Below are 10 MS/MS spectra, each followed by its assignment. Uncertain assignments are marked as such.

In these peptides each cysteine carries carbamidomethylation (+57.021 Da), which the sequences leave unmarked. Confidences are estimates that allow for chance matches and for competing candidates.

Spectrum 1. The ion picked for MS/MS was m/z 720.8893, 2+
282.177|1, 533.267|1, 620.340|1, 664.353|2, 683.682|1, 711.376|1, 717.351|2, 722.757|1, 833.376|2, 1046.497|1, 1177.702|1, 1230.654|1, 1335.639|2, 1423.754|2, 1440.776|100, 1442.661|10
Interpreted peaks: y4 (533.27), y6 (717.35), y8 (1046.50), y10 (1230.65), y11^2+ (664.35), b3 (282.18), precursor (1440.78)
Matches:
- LPALK(+86.04)DSPTQER, 40%

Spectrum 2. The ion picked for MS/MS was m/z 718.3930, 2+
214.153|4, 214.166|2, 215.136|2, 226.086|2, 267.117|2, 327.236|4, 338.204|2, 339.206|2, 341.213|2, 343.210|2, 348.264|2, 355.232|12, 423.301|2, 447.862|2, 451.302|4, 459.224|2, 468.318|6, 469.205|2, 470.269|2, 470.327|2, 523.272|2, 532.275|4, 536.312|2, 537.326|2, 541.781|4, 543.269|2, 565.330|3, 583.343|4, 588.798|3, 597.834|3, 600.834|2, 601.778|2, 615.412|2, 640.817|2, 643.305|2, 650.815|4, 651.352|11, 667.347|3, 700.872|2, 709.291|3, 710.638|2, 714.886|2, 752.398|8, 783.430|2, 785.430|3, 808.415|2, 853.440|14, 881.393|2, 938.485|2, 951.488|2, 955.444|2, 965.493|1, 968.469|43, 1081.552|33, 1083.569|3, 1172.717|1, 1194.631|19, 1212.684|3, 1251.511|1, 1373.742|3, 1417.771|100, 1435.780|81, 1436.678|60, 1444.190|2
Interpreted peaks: y3 (536.31), y4 (651.35), y5 (752.40), y6 (853.44), y7 (968.47), y8 (1081.55), y9 (1194.63), y9^2+ (597.83), b3 (355.23), b4 (468.32), b5 (583.34), b7 (785.43), y8-H2O^2+ (532.28), b3-NH3 (338.20), b5-H2O (565.33), a2 (214.15), a3 (327.24), precursor (1435.78)
Matches:
- QLLLDTTDK(+86.04)FR, 90%
Mods: hydroxyisobutyrylation on K9
Formula: C64H106N16O21
From protein: Spectrin beta chain (Sptbn2, Q68FG2)
Organism: Mus musculus

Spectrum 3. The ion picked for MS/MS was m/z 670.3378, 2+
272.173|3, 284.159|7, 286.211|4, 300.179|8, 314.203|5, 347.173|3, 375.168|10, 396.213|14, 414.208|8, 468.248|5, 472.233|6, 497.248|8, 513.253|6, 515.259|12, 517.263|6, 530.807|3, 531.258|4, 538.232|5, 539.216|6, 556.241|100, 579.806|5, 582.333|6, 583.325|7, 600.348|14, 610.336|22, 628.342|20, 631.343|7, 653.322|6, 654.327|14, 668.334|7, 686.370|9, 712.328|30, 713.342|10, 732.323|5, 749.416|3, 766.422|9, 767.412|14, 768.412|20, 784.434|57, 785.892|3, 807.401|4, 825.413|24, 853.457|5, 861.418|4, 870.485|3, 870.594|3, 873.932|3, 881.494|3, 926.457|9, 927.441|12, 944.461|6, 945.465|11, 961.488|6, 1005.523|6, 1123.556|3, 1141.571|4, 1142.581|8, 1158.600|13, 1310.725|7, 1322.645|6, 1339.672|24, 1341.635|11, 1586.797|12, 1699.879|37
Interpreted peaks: y2 (396.21), y3 (556.24), y5 (712.33), y6 (825.41), y7 (926.46), b3 (414.21), b4 (515.26), b5 (628.34), b7 (784.43), b8 (944.46), b9 (1158.60), b9^2+ (579.81), y3-H2O (538.23), y3-NH3 (539.22), b4-H2O (497.25), b5-H2O (610.34), b6-NH3 (668.33), b7-H2O (766.42), b7-NH3 (767.41), b8-NH3 (927.44), b9-NH3 (1141.57), a2 (272.17), a5 (600.35), precursor (1339.67), internal-CK(+86.04)-CO (347.17), internal-CK(+86.04) (375.17), internal-GVCK(+86.04) (531.26)
Matches:
- LWNTLGVCK(+86.04)Y, 90%
Mods: hydroxyisobutyrylation on K9
Formula: C62H94N14O17S
From protein: Small ribosomal subunit protein RACK1 (Rack1, P68040)
Organism: Mus musculus

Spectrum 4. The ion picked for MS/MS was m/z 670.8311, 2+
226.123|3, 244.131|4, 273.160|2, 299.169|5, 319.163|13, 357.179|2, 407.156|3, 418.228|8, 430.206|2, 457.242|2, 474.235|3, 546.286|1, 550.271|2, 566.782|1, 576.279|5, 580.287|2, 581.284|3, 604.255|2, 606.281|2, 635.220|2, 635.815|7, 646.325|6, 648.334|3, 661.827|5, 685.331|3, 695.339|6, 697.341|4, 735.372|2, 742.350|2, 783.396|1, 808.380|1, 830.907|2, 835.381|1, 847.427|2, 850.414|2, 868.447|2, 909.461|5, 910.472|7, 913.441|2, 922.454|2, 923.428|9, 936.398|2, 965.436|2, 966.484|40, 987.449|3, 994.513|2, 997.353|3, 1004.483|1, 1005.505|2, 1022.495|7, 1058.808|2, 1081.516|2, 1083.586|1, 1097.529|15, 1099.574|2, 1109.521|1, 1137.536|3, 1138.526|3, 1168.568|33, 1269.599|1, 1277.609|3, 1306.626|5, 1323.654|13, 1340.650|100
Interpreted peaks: none made
Matches: no reliable match

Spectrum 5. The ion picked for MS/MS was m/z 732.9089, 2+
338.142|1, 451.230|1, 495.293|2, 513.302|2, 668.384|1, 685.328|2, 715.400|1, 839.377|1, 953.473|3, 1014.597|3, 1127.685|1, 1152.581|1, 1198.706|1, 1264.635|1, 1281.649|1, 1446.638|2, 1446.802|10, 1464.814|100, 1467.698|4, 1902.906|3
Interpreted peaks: y8 (1014.60), y9 (1127.69), y10 (1198.71), y11^2+ (668.38), b3 (338.14), b4 (451.23), precursor (1464.81)
Matches:
- EHALAQAELLK(+86.04)R, 35%

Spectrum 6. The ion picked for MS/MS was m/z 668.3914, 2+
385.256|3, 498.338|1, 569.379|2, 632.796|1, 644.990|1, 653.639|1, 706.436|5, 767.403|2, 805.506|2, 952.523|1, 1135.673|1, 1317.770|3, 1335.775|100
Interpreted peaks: y3 (385.26), y4 (498.34), y5 (569.38), y6 (706.44), y7 (805.51), b6 (767.40), precursor (1335.78)
Matches:
- TTNK(+86.04)VHAIPLR, 40%

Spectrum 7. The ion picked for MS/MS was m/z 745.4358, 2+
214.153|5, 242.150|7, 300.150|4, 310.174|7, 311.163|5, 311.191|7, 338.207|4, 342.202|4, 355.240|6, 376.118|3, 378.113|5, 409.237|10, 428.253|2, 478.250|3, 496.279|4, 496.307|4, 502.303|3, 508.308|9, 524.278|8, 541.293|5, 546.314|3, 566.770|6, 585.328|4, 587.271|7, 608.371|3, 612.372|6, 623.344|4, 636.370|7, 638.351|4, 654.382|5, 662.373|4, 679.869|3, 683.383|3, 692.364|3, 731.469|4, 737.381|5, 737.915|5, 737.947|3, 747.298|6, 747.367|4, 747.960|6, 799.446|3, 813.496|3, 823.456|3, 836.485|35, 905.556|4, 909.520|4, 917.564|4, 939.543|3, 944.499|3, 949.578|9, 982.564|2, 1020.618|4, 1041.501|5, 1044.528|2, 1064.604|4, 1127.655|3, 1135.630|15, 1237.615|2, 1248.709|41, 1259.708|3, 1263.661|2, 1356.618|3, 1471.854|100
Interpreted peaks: y2 (310.17), y3 (409.24), y4 (508.31), y6 (836.49), y7 (949.58), y8 (1020.62), y9 (1135.63), y10 (1248.71), b2 (242.15), b3 (355.24), b5 (541.29), b6 (654.38), b8 (982.56), y8-NH3^2+ (502.30), b3-NH3 (338.21), b5-NH3 (524.28), b6-H2O (636.37), b9-NH3 (1064.60), a2 (214.15), internal-IID (342.20)
Matches:
- QIIDAINK(+86.04)VVYK, 90%
Mods: hydroxyisobutyrylation on K8
Formula: C69H116N16O20
From protein: Collagen alpha-3(VI) chain (Col6a3, E9PWQ3)
Organism: Mus musculus

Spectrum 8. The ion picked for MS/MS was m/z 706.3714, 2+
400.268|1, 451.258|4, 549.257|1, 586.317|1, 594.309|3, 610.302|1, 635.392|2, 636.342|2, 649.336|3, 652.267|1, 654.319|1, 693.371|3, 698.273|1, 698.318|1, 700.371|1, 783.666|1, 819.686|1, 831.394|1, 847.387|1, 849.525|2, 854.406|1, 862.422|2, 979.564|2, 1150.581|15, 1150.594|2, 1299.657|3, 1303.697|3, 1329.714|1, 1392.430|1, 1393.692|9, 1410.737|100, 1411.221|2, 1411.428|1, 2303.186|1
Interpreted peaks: y3 (451.26), y5 (635.39), y6 (849.53), b7 (847.39), b10-NH3^2+ (610.30), precursor (1410.74)
Matches:
- ADM(+15.99)VEK(+86.04)ALLYR at M+1, 40%

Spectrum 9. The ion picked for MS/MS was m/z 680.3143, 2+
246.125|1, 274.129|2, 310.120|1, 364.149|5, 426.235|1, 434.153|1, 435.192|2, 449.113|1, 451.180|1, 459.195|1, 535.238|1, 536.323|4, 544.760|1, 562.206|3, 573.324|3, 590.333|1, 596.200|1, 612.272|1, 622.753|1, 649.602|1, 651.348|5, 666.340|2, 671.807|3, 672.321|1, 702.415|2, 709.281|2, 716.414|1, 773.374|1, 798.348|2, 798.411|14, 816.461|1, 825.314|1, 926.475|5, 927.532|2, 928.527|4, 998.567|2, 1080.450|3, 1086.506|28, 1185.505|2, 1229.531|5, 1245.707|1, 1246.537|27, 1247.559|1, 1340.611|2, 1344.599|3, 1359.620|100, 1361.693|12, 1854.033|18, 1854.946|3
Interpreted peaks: y3 (536.32), y4 (651.35), y5 (798.41), y6 (926.48), y7 (1086.51), y8 (1246.54), b3 (434.15), b5 (709.28), b8 (1185.51), y7-NH3^2+ (535.24), a2 (246.13), precursor-NH3^2+ (671.81), precursor (1359.62), internal-CCQF (596.20)
Matches:
- ICCQFDFK(+86.04)R, 90%
Mods: hydroxyisobutyrylation on K8
Formula: C59H90N16O17S2

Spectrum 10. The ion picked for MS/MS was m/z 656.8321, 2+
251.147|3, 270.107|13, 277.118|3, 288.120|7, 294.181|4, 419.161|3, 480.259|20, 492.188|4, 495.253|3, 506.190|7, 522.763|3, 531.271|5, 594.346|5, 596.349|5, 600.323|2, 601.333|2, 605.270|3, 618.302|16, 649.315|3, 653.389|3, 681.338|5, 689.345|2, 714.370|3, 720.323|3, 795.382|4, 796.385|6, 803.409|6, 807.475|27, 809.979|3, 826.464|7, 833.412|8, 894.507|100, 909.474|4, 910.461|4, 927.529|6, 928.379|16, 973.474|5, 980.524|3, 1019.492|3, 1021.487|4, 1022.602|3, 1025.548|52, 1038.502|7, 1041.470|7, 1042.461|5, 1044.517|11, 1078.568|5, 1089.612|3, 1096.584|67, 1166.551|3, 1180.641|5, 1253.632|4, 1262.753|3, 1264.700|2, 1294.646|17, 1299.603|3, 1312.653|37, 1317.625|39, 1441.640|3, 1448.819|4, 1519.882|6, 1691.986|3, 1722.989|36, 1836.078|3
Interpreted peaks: y2 (294.18), y3 (480.26), y5 (807.48), y6 (894.51), y7 (1025.55), y8 (1096.58), b3 (288.12), b4 (419.16), b5 (506.19), b6 (720.32), b7 (833.41), b8 (1019.49), b9 (1166.55), y8-H2O (1078.57), b3-H2O (270.11), precursor (1312.65), internal-SK(+86.04)LW (601.33)
Matches:
- DTAMSK(+86.04)LWFK, 90%
Mods: hydroxyisobutyrylation on K6
Formula: C61H93N13O17S
From protein: Insulin-degrading enzyme (Ide, Q9JHR7)
Organism: Mus musculus

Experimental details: In terms of species, the sample is from Mus musculus. The peptides come from proteins digested with trypsin. MS instrument: timsTOF Pro. Processing: isotope clusters collapsed and converted to charge 1; other peaks left as measured.